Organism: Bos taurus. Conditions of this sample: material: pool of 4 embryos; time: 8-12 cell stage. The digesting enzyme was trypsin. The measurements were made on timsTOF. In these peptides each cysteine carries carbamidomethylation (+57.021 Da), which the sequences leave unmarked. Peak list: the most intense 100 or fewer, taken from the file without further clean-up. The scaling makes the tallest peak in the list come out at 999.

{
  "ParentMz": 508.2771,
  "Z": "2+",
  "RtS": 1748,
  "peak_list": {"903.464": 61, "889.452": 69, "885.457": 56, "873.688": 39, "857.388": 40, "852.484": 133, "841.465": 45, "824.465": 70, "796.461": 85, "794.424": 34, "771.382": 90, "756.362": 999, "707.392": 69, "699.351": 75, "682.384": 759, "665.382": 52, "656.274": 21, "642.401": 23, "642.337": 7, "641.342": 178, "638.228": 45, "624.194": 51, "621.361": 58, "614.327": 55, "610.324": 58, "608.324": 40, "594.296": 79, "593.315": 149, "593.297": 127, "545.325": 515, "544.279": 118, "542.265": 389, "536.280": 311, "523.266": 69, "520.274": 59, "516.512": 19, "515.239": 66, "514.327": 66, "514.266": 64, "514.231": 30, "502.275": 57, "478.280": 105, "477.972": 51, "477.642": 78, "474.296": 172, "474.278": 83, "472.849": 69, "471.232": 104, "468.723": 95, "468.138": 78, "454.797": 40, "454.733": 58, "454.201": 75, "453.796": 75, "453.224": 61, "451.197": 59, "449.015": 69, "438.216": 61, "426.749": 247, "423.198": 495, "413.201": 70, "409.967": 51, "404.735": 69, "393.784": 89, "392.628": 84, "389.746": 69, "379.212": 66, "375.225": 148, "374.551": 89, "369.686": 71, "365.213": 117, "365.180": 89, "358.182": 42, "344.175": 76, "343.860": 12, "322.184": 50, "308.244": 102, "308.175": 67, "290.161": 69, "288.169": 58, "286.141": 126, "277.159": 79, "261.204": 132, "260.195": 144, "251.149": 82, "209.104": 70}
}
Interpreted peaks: internal HA (209.10); internal IH (251.15); y2 (260.20); internal IHA (322.18); y3 (375.23); internal HAVD (423.20); y8^2 (426.75); b4-18 (453.22); b4 (471.23); y4 (474.30); b5 (542.27); y5 (545.33); b6 (641.34); y6 (682.38); b7 (756.36); y8 (852.48)
Putative peptide: YGIHAVDLK 0.99
Mods: none; Theoretical neutral mass: 1014.5498 Da; Matched intensity: 48%; Cleavages seen: 6 of 8; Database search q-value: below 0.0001; Protein: Granzyme M (OVCH1, F1N5F0); Taxon: Bos taurus; Measured neutral mass: 1014.540 Da; Order not fixed by the main ion series: G2-I3, L8-K9